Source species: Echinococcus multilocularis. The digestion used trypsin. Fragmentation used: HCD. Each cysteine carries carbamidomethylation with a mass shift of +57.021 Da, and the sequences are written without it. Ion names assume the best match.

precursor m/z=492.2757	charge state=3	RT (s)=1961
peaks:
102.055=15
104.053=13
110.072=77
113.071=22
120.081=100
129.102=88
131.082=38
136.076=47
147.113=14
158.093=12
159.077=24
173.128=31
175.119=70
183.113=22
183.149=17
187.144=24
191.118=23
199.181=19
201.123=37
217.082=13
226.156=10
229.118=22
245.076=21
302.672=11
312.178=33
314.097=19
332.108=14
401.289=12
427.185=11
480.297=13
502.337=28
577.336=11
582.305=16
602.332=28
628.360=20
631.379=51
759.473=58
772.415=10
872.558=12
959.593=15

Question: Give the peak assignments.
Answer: {"y1": 175.119, "y6": 759.473, "y5": 631.379, "a2": 131.082, "y10^2+": 602.332, "y4": 502.337, "b2": 159.077, "internal DES-H2O": 314.097, "y8": 959.593, "imm. E": 102.055, "internal DES": 332.108, "y8^2+": 480.297, "y3": 401.289, "y7": 872.558, "y1-NH3": 158.093}

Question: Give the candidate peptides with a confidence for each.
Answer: GTIDESIKETILR
Confidence in the match: confident

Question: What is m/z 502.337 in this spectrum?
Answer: m/z: 502.337 | Ion: y4 | Description: the last 4 residues (TILR), charge 1+

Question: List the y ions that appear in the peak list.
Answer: y1, y3, y4, y5, y6, y7, y8 and y10.

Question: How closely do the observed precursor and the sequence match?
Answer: Compared with the calculated m/z (492.2752), the error amounts to +0.9 ppm.

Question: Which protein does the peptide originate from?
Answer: Protein YIPF (EmuJ_001067000, A0A068YL51), residues 42 to 54.